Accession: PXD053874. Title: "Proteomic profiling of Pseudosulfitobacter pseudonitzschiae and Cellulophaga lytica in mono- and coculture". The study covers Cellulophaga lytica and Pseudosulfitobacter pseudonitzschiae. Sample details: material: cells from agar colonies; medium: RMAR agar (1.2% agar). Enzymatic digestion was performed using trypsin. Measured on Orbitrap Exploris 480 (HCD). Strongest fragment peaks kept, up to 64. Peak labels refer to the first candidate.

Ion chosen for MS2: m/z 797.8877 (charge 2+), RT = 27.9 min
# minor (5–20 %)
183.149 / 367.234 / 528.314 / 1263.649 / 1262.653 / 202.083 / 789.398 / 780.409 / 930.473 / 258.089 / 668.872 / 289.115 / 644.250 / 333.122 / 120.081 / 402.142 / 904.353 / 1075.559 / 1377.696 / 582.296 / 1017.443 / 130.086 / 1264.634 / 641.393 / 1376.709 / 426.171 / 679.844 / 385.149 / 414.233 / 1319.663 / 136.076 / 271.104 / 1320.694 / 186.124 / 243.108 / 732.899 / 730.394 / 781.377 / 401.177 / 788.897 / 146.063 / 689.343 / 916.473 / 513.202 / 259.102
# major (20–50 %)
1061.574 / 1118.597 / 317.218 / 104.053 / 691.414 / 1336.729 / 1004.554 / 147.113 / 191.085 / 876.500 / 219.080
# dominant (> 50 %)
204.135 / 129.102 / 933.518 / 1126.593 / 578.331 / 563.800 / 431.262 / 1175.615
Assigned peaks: immonium M at 104.053 | immonium F at 120.081 | y1-H2O at 129.102 | y1-NH3 at 130.086 | y1 at 147.113 | y2-H2O at 186.124 | a2 at 191.085 | int SGG at 202.083 | y2 at 204.135 | b2 at 219.080 | int GGQ at 243.108 | b3-H2O at 258.089 | int GGSG at 259.102 | int SGGS at 289.115 | y3 at 317.218 | b4 at 333.122 | b5-H2O at 402.142 | y4-NH3 at 414.233 | y4 at 431.262 | y5 at 578.331 | b9-H2O at 644.250 | y16-H2O^2 at 679.844 | y6 at 691.414 | y8 at 876.500 | b12 at 904.353 | y9 at 933.518 | y10 at 1004.554 | b13 at 1017.443 | y11 at 1061.574 | y12 at 1118.597 | y13 at 1175.615 | y14 at 1262.653 | y14 iso1 at 1263.649 | y15 at 1319.663
Sequences that fit: {"MSGGSGGGAGGQIFNIGK": "99%"}
Calculated monoisotopic mass: 1593.7569 Da
Precursor mass error: +2.4 ppm
Cleavages seen: 15 of 17
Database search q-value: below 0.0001